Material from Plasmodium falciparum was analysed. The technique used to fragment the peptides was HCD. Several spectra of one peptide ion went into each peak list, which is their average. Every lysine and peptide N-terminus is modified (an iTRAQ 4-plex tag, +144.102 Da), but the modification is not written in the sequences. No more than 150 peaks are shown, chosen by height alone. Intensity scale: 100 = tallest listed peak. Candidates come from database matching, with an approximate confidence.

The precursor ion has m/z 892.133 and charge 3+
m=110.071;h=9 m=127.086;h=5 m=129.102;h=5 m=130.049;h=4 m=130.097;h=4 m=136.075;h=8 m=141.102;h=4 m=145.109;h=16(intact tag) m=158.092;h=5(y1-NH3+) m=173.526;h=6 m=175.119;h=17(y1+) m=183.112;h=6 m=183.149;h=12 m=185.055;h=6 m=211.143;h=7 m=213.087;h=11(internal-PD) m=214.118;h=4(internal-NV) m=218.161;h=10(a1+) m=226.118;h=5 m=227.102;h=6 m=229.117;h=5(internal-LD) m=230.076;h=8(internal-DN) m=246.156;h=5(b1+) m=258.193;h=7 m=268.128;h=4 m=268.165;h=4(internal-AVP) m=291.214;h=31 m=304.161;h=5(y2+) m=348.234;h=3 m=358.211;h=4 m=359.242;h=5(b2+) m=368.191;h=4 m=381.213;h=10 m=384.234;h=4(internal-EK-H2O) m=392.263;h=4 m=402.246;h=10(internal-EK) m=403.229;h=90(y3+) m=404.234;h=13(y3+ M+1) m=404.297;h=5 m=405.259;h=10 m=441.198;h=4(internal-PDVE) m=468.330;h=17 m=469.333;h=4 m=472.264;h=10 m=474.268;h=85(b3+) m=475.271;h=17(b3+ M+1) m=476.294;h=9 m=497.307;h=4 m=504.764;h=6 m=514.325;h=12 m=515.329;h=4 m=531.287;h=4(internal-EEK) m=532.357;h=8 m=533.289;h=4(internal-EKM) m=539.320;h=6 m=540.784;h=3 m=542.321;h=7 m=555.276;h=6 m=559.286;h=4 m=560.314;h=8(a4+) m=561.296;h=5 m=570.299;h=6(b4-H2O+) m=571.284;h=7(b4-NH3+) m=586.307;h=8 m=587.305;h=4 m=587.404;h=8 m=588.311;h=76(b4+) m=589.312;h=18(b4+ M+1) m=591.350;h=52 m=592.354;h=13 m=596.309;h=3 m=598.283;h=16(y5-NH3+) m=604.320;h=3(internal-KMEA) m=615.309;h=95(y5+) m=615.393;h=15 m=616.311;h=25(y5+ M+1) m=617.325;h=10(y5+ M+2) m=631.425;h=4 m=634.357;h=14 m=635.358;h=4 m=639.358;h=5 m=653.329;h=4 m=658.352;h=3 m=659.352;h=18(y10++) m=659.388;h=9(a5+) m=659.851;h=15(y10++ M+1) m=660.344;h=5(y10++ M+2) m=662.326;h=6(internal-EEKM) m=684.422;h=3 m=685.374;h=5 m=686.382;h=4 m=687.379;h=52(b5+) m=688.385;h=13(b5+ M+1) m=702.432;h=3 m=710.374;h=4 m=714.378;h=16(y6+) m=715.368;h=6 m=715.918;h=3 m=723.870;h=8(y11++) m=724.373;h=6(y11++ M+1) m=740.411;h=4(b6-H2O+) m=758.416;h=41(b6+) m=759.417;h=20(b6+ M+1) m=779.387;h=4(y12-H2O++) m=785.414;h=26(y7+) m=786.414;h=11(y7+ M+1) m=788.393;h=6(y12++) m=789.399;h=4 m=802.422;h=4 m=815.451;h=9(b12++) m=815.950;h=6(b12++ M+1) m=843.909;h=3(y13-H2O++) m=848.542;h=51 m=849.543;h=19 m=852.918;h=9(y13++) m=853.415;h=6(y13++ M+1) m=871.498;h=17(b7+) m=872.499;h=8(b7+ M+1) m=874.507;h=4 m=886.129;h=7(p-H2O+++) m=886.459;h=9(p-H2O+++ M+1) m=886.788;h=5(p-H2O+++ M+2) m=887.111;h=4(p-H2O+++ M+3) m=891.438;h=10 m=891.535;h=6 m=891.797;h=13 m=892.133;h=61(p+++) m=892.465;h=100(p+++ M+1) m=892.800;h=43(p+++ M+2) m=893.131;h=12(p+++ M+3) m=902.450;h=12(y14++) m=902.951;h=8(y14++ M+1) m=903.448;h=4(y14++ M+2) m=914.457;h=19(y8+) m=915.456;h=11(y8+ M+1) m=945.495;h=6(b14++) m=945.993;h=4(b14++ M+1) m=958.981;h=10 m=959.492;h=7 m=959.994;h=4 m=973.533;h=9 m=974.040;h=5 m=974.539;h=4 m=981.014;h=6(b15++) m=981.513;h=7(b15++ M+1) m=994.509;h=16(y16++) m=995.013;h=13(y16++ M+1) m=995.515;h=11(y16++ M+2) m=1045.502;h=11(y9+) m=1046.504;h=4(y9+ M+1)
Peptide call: TLDNVAIVEEEKMEAVPDVER (0.99)
PTMs: only the fixed ones; Calculated monoisotopic mass: 2673.3775 Da; Explained intensity: 68%; Backbone bonds with an ion: 19 of 20